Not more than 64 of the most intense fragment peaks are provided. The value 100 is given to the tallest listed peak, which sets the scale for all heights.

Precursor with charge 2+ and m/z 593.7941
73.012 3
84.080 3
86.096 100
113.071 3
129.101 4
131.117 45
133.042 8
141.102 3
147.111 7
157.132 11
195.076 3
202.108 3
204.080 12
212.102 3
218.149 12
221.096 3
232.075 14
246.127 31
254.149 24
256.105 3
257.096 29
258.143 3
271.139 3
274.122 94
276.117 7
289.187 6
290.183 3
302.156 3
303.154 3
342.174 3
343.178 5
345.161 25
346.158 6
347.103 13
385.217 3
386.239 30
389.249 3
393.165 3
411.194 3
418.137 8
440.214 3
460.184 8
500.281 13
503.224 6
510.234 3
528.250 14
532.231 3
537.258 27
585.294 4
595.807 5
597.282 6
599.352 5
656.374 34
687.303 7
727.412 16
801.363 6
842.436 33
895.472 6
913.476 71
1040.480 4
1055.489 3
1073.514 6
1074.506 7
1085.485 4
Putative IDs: {"IC(+57.02)ADAGVNPAAK": 0.99}
PTMs: carbamidomethylation on C2; Precursor error: -6.4 ppm; Explained intensity: 75%; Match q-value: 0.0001; Order not shown by the fragments: none
Ions assigned:
86.096	imm. L/I
274.122	b2
913.476	y10
656.374	y7
842.436	y9
246.127	a2
386.239	y4
537.258	y11 2+
345.161	b3
727.412	y8
528.250	y11-H2O 2+
232.075	internal C(+57.02)A
500.281	y5
347.103	internal C(+57.02)AD
204.080	internal C(+57.02)A-CO
218.149	y2
418.137	internal C(+57.02)ADA
460.184	b4
133.042	imm. C(cam)
147.111	y1
687.303	b7
289.187	y3
801.363	b8
895.472	y10-H2O
1073.514	y11
599.352	y6
585.294	precursor-NH3 2+
129.101	y1-H2O
1040.480	b11
271.139	internal GVN
84.080	imm. K-NH3
212.102	internal NP
1055.489	y11-H2O

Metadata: The material is from Pseudomonas taiwanensis. Sample details: strain: VLB120; material: cells. Protein digestion was performed with trypsin. Instrument used: 6550 iFunnel Q-TOF LC/MS.